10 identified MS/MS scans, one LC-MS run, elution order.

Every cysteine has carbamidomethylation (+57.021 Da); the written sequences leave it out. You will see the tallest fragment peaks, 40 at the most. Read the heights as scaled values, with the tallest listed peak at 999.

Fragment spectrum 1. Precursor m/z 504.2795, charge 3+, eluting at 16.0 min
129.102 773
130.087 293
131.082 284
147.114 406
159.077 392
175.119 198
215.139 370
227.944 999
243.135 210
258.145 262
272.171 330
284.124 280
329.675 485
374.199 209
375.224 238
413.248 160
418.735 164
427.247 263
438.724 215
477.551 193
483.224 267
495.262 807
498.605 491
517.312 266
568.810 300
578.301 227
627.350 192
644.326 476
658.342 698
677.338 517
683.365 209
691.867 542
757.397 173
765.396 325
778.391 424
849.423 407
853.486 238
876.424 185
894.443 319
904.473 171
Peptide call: KEDRPKVPADVEK (99%)
Marked peaks: 129.102 = y1-H2O | 130.087 = y1-NH3 | 147.114 = y1 | 258.145 = b2 | 284.124 = internal PAD | 329.675 = y6²⁺ | 375.224 = y3 | 418.735 = b7-NH3²⁺ | 427.247 = b7²⁺ | 498.605 = p-NH3³⁺ | 568.810 = b10²⁺ | 627.350 = y11²⁺ | 658.342 = y6 | 683.365 = y12-NH3²⁺ | 691.867 = y12²⁺ | 757.397 = y7 | 853.486 = b7
Apparently also in the isolation window: SAATCLQTR (2+), giving 159.077 = b2 | 175.119 = y1 | 517.312 = y4 | 677.338 = y5 | 778.391 = y6 | 849.423 = y7

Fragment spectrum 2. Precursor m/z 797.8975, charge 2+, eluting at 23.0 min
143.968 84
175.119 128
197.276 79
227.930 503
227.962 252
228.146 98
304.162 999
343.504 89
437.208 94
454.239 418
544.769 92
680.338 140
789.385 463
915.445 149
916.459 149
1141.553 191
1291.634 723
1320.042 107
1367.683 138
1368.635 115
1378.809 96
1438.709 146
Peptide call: RAPEPEPLNTADER (90%)
Marked peaks: 175.119 = y1 | 228.146 = b2 | 304.162 = y2 | 454.239 = b4 | 544.769 = b10-NH3²⁺ | 680.338 = b6 | 789.385 = p-NH3²⁺ | 915.445 = y8 | 1141.553 = y10 | 1291.634 = b12

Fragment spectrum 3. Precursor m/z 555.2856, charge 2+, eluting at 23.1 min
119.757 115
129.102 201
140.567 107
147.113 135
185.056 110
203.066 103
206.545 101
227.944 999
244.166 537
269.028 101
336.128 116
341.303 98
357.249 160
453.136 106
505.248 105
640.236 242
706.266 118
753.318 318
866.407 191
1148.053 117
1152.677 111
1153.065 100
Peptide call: DSDGQHLLPK (99%)
Marked peaks: 129.102 = y1-H2O | 147.113 = y1 | 185.056 = b2-H2O | 203.066 = b2 | 244.166 = y2 | 357.249 = y3 | 640.236 = b6 | 753.318 = b7 | 866.407 = b8

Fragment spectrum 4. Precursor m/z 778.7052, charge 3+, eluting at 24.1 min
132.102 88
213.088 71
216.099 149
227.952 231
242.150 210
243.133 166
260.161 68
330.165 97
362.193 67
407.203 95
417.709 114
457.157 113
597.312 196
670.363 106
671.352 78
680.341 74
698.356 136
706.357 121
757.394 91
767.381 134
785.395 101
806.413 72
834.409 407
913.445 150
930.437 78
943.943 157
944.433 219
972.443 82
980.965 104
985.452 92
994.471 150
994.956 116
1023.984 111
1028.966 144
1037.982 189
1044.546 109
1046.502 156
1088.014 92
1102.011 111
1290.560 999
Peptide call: YSRPTTQPDEDPRNTQTSQI (90%)
Marked peaks: 132.102 = y1 | 213.088 = internal PD | 216.099 = internal NT | 242.150 = y2-H2O | 243.133 = y2-NH3 | 260.161 = y2 | 330.165 = y3-NH3 | 407.203 = b3 | 417.709 = b7²⁺ | 457.157 = internal PDED | 597.312 = internal PRNTQ | 698.356 = internal PRNTQT | 706.357 = b6 | 834.409 = b7 | 913.445 = b8-H2O | 943.943 = b16²⁺ | 985.452 = b17-H2O²⁺ | 994.471 = b17²⁺ | 1028.966 = b18-H2O²⁺ | 1037.982 = b18²⁺ | 1044.546 = y9 | 1046.502 = b9 | 1102.011 = b19²⁺ | 1290.560 = b11

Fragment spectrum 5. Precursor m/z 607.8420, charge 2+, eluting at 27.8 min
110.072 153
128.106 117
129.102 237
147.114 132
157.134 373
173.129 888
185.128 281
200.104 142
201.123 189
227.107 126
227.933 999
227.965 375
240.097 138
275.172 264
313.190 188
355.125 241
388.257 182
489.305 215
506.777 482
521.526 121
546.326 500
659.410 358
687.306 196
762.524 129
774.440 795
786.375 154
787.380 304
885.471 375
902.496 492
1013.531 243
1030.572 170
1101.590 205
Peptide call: LAQQDLGTLQK (99%)
Marked peaks: 129.102 = y1-H2O | 147.114 = y1 | 157.134 = a2 | 185.128 = b2 | 200.104 = internal AQ | 275.172 = y2 | 313.190 = b3 | 388.257 = y3 | 489.305 = y4 | 506.777 = y9-H2O²⁺ | 546.326 = y5 | 659.410 = y6 | 774.440 = y7 | 885.471 = y8-NH3 | 902.496 = y8 | 1013.531 = y9-NH3 | 1101.590 = y10

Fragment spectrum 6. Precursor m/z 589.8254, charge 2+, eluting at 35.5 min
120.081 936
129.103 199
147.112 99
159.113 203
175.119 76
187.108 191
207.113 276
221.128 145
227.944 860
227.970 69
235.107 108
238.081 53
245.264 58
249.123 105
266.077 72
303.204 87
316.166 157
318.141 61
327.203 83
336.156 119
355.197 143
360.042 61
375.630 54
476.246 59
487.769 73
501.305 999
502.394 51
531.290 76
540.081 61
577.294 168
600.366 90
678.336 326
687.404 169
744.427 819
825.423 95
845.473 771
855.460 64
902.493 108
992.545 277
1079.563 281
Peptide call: VSFTGSVPTGVK (99%)
Marked peaks: 120.081 = imm. F | 129.103 = y1-H2O | 147.112 = y1 | 159.113 = a2 | 187.108 = b2 | 207.113 = internal SF-CO | 221.128 = internal FT-CO | 235.107 = internal SF | 249.123 = internal FT | 303.204 = y3 | 316.166 = b3-H2O | 336.156 = internal SFT | 355.197 = internal VPTG | 487.769 = y10-H2O²⁺ | 501.305 = y5 | 531.290 = y11-H2O²⁺ | 600.366 = y6 | 678.336 = b7 | 687.404 = y7 | 744.427 = y8 | 845.473 = y9 | 992.545 = y10 | 1079.563 = y11

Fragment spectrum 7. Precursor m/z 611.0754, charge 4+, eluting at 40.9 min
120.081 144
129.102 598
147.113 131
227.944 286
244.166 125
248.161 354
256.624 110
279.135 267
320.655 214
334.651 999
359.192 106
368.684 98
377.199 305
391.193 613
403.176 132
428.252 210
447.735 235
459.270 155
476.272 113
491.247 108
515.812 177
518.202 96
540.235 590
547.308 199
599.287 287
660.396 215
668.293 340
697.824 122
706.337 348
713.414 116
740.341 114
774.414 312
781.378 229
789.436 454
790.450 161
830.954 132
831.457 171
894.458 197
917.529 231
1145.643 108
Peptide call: MRDHQLLSTDVDIKELAVETK (99%)
Marked peaks: 129.102 = y1-H2O | 147.113 = y1 | 248.161 = y2 | 334.651 = b5²⁺ | 359.192 = y3-H2O | 391.193 = b6²⁺ | 403.176 = b3 | 447.735 = b7²⁺ | 459.270 = y8²⁺ | 476.272 = y4 | 491.247 = b8²⁺ | 515.812 = y9²⁺ | 540.235 = b4 | 547.308 = y5 | 599.287 = b10²⁺ | 660.396 = y6 | 668.293 = b5 | 697.824 = b12-NH3²⁺ | 706.337 = b12²⁺ | 774.414 = y14²⁺ | 781.378 = b6 | 789.436 = y7 | 830.954 = y15²⁺ | 831.457 = y15²⁺ isotope | 894.458 = b7 | 917.529 = y8 | 1145.643 = y10

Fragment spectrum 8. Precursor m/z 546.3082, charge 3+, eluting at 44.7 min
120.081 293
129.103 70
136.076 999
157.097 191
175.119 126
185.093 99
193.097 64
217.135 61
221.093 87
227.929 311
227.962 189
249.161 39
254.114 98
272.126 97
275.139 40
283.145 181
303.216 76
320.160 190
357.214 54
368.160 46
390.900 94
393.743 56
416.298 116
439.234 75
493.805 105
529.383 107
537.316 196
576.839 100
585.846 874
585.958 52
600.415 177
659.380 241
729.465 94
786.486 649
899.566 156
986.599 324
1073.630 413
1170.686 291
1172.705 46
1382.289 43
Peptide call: VGYFPSSLGEAIIKR (99%)
Marked peaks: 120.081 = imm. F | 129.103 = a2 | 136.076 = imm. Y | 157.097 = b2 | 175.119 = y1 | 185.093 = internal PS | 193.097 = internal GY-CO | 221.093 = internal GY | 254.114 = internal PSS-H2O | 272.126 = internal PSS | 303.216 = y2 | 320.160 = b3 | 368.160 = internal GYF | 393.743 = y7²⁺ | 416.298 = y3 | 493.805 = y9²⁺ | 529.383 = y4 | 537.316 = y10²⁺ | 576.839 = y11-H2O²⁺ | 585.846 = y11²⁺ | 600.415 = y5 | 659.380 = y12²⁺ | 729.465 = y6 | 786.486 = y7 | 899.566 = y8 | 986.599 = y9 | 1073.630 = y10 | 1170.686 = y11

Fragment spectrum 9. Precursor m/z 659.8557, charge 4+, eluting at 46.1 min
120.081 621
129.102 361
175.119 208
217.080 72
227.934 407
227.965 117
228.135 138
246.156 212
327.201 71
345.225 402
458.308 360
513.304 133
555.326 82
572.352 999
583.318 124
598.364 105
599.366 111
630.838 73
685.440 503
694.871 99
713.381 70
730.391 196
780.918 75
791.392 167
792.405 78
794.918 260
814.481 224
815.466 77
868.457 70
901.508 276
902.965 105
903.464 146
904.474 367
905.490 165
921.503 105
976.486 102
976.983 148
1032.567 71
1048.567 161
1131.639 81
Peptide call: KVLGDYDIKVEQAEFSELNLVAR (99%)
Marked peaks: 120.081 = imm. F | 175.119 = y1 | 217.080 = internal SE | 228.135 = internal LN | 246.156 = y2 | 327.201 = internal NLV | 345.225 = y3 | 458.308 = y4 | 513.304 = b5 | 555.326 = y5-NH3 | 572.352 = y5 | 630.838 = b11²⁺ | 685.440 = y6 | 694.871 = b12²⁺ | 730.391 = b13²⁺ | 791.392 = b7 | 794.918 = b14²⁺ | 814.481 = y7 | 868.457 = b15²⁺ | 901.508 = y8 | 902.965 = b16-H2O²⁺ | 903.464 = b16-NH3²⁺ | 904.474 = b8 | 976.486 = b17²⁺ | 976.983 = b17²⁺ isotope | 1032.567 = b9 | 1048.567 = y9 | 1131.639 = b10

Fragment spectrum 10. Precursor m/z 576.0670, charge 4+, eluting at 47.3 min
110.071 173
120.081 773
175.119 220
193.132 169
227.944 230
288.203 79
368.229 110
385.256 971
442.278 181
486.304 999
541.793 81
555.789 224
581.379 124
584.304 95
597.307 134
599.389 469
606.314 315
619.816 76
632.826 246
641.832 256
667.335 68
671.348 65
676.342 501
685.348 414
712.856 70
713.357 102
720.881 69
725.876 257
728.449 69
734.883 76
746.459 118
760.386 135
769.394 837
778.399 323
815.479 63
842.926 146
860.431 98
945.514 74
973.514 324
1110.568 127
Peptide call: LGAAERDFIHTASVSFLTPLR (99%)
Marked peaks: 110.071 = imm. H | 120.081 = imm. F | 175.119 = y1 | 193.132 = y3²⁺ | 288.203 = y2 | 368.229 = y3-NH3 | 385.256 = y3 | 486.304 = y4 | 555.789 = b10²⁺ | 581.379 = y5-H2O | 597.307 = b11-H2O²⁺ | 599.389 = y5 | 606.314 = b11²⁺ | 632.826 = b12-H2O²⁺ | 641.832 = b12²⁺ | 676.342 = b13-H2O²⁺ | 685.348 = b13²⁺ | 713.357 = b7 | 725.876 = b14-H2O²⁺ | 728.449 = y6-H2O | 734.883 = b14²⁺ | 746.459 = y6 | 769.394 = b15-H2O²⁺ | 778.399 = b15²⁺ | 815.479 = y7-H2O | 842.926 = b16-H2O²⁺ | 860.431 = b8 | 945.514 = a9 | 973.514 = b9 | 1110.568 = b10

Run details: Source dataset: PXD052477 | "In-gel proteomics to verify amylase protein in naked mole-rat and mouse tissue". Species in the dataset: Mus musculus and Heterocephalus glaber. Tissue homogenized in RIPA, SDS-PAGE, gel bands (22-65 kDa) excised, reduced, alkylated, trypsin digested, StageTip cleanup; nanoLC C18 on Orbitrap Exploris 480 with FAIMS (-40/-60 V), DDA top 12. Sample conditions: extract: in-gel tryptic digest. Digestion protease: trypsin. Fragmentation was carried out by HCD, with Orbitrap Exploris 480 as the instrument.